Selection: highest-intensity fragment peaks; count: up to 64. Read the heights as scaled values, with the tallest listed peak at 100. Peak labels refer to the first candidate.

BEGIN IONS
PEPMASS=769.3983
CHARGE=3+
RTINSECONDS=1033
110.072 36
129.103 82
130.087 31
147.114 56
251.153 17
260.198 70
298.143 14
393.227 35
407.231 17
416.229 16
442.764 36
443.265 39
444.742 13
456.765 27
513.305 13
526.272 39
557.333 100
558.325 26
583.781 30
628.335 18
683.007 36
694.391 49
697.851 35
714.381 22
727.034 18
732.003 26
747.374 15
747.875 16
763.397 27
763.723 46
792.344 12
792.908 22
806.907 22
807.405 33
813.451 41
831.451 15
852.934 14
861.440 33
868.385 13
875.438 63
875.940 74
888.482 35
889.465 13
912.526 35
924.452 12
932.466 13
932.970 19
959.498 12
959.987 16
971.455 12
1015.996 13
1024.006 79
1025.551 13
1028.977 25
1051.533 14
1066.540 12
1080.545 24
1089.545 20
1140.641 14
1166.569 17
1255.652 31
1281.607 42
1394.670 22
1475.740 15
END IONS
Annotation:
- y1, 147.114
- y2, 260.198
- y5, 557.333
- y6, 694.391
- y7, 831.451
- y7^2, 416.229
- y8, 888.482
- y8^2, 444.742
- y9, 1051.533
- y9^2, 526.272
- y10, 1166.569
- y10^2, 583.781
- y11, 1281.607
- y12, 1394.670
- y12^2, 697.851
- y13^2, 747.374
- y17^2, 932.466
- y20^2, 1089.545
- b4, 443.265
- b7, 714.381
- b8, 813.451
- b8^2, 407.231
- b9, 912.526
- b9^2, 456.765
- b10^2, 513.305
- b11, 1140.641
- b12, 1255.652
- b12^2, 628.335
- b14, 1475.740
- b15^2, 806.907
- b16^2, 875.438
- b18^2, 959.498
- b19^2, 1024.006
- b20^2, 1080.545
- y1-H2O, 129.103
- y1-NH3, 130.087
- b3-NH3, 298.143
- prec-H2O^3, 763.397
- prec-NH3^3, 763.723
- H immonium, 110.072
- y13^2+i, 747.875
- b15^2+i, 807.405
- b16^2+i, 875.940
- y17^2+i, 932.970
Ranking:
  KGEKDGVVVIDDYGHHPAEIK - 99%
Calculated mass: 2305.1703 Da
Precursor error: +1.2 ppm
Share of listed intensity explained: 78%
Source protein: UDP-N-acetylmuramate--L-alanine ligase (murC, A0A4P6HQM8)
Location: 315-335

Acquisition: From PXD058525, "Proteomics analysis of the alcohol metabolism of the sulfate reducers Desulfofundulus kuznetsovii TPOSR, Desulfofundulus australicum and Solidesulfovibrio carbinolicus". Recorded for this sample: material: cells; genotype: wild type; treatment: electron donor: methanol; dose: 20 mM; medium: sulfate basal medium with cobalt and vitamin B12; time: mid-exponential phase. Protease: trypsin. The mass spectrometer used was Orbitrap Exploris 480, with HCD as the fragmentation method.